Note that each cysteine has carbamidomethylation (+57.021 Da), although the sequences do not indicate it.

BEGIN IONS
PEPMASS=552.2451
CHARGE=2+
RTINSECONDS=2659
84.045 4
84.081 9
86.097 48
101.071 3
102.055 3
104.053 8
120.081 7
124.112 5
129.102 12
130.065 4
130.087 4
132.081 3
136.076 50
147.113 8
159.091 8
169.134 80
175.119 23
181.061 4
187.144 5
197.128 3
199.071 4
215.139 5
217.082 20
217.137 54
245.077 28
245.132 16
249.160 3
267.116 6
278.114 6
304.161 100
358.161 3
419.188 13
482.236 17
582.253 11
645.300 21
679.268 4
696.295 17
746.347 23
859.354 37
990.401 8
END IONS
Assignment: LMYNYDER - high, 99%
Modifications: none
Theoretical neutral mass: 1102.4753 Da
Error: +0.3 ppm
Matched intensity: 65%
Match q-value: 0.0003
Protein match: TonB-dependent receptor (PBR_0283, D8DV04)
Stretches of unproven order: none
Annotated peaks: 175.119 is y1+, 304.161 is y2+, 419.188 is y3+, 582.253 is y4+, 696.295 is y5+, 859.354 is y6+, 990.401 is y7+, 245.132 is b2+, 679.268 is y5-NH3+, 217.137 is a2+, 217.082 is internal DE-CO, 245.077 is internal DE, 278.114 is internal YN, 84.045 is immonium E-H2O, 86.097 is immonium L/I, 102.055 is immonium E, 104.053 is immonium M, 136.076 is immonium Y

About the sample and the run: This one is from Segatella baroniae B14. The sample: strain: B14; material: cells; medium: M2-B. Proteins were digested with trypsin. The peptide ions were fragmented by HCD; the mass spectrometer was Q Exactive HF.